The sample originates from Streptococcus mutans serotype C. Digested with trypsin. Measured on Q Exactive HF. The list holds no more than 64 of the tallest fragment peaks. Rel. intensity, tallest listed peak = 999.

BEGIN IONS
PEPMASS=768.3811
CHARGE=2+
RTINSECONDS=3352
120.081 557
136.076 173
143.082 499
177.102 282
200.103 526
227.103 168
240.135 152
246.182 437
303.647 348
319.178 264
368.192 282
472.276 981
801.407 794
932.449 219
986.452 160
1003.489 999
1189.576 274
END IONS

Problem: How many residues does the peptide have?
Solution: Length: 16 residues.

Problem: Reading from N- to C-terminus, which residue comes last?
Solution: The residue is lysine (K).

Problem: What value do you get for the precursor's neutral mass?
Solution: 1534.748 Da, where the mass equals 2 times (m/z − 1.00728).

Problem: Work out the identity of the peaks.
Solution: 246.18: y2, 472.28: y4, 801.41: y8, 932.45: y9, 1003.49: y10, 1189.58: y12, 143.08: b2, 200.10: b3, 986.45: y10-NH3, 227.10: int PE, 120.08: imm(F)

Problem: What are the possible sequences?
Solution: AAGFSVAMGNASPEVK
ID confidence: secure

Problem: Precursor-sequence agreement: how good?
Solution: That is an error of +1.7 ppm, since the calculated m/z is 768.3798.

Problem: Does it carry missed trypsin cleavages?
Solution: Zero.

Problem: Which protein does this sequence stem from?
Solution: Cof-type HAD-IIB family hydrolase (IGS65_005730, A0AAX1K0Z1), residues 234 to 249.